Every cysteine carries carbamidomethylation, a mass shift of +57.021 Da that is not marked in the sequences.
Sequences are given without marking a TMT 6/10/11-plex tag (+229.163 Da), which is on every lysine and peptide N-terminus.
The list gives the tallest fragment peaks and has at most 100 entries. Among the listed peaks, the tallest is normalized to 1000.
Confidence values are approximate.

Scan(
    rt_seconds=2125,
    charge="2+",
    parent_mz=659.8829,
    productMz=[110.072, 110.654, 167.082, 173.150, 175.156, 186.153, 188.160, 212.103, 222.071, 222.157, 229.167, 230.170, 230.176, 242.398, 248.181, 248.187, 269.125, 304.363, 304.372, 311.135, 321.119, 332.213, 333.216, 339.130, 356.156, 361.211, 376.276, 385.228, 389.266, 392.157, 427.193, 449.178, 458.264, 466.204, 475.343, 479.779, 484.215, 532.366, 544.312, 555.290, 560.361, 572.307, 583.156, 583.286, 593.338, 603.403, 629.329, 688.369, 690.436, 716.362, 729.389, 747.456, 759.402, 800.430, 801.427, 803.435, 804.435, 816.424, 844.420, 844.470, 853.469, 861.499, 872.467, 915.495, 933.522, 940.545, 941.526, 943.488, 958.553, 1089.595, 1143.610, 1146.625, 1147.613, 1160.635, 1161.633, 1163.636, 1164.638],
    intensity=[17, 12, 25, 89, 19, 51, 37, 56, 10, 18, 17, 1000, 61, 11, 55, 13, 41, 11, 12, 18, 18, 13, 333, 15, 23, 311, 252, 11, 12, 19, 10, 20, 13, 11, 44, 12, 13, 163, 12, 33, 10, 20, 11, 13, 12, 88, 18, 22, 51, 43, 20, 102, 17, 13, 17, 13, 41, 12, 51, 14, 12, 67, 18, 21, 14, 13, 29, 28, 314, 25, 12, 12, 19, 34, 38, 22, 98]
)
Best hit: MPNGSAGVK
How sure: near certain
Other candidates: nothing close
Elemental formula: C51[13C]8H101N13[15N]2O16S; Backbone bonds with an ion: 8 of 8; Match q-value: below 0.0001; Protein: Heat shock 70 kDa protein 4L (HSPA4L, O95757); Protein positions: 94-102; Species: Homo sapiens; Precursor neutral mass: 1317.751 Da
Peak annotations: 212.10 is PN internal | 230.17 is whole tag | 269.13 is PNG internal | 333.22 is a(1) | 356.16 is PNGS internal | 361.21 is b(1) | 376.28 is y(1) | 427.19 is PNGSA internal | 458.26 is b(2) | 475.34 is y(2) | 479.78 is y(8)^2 | 484.22 is PNGSAG internal | 532.37 is y(3) | 544.31 is a(3) | 572.31 is b(3) | 603.40 is y(4) | 629.33 is b(4) | 688.37 is a(5) | 690.44 is y(5) | 716.36 is b(5) | 747.46 is y(6) | 816.42 is a(7) | 844.42 is b(7) | 844.47 is y(7)-17 | 861.50 is y(7) | 915.50 is a(8) | 940.55 is y(8)-18 | 941.53 is y(8)-17 | 943.49 is b(8) | 958.55 is y(8)

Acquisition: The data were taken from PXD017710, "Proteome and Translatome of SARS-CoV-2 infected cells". This one is from Homo sapiens. Sample conditions: run type: fraction series; material: cells; fraction: 6. Protein digestion was performed with trypsin. Acquired on Q Exactive HF with HCD.